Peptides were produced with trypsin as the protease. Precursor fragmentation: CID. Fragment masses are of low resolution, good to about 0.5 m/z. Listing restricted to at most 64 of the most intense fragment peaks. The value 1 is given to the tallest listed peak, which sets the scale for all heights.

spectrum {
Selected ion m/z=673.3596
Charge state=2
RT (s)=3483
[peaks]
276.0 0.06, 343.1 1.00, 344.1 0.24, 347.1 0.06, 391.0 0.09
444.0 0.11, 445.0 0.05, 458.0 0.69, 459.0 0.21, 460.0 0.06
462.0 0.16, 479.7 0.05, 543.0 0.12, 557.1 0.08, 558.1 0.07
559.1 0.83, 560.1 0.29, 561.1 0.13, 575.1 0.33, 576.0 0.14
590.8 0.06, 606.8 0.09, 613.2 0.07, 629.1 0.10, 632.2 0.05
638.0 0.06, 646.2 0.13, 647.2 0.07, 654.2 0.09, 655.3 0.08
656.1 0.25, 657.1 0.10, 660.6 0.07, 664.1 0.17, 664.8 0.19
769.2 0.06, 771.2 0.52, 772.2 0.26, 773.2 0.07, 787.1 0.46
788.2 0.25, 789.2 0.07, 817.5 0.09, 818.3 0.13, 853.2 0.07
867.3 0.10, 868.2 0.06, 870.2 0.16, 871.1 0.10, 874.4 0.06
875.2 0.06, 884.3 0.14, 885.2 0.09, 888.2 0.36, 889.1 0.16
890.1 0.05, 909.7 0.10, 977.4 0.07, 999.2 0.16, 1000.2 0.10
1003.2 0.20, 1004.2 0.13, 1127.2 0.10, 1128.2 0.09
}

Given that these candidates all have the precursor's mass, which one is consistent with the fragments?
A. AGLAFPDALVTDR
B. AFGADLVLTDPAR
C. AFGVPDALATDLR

The answer is AFGADLVLTDPAR, option B.

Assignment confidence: very high, 99%
Annotated peaks: 276.0 [b3]; 343.1 [y3]; 347.1 [b4]; 444.0 [b5-18]; 458.0 [y4]; 459.0 [y4+i]; 462.0 [b5]; 557.1 [b6-18]; 559.1 [y5]; 560.1 [y5+i]; 575.1 [b6]; 576.0 [b6+i]; 654.2 [y6-18]; 656.1 [b7-18]; 657.1 [b7-18+i]; 664.1 [prec-18^2]; 769.2 [b8-18]; 771.2 [y7]; 772.2 [y7+i]; 787.1 [b8]; 788.2 [b8+i]; 867.3 [y8-17]; 868.2 [y8-17+i]; 870.2 [b9-18]; 871.1 [b9-18+i]; 884.3 [y8]; 885.2 [y8+i]; 888.2 [b9]; 889.1 [b9+i]; 999.2 [y9]; 1000.2 [y9+i]; 1003.2 [b10]; 1004.2 [b10+i]; 1127.2 [y11]; 1128.2 [y11+i]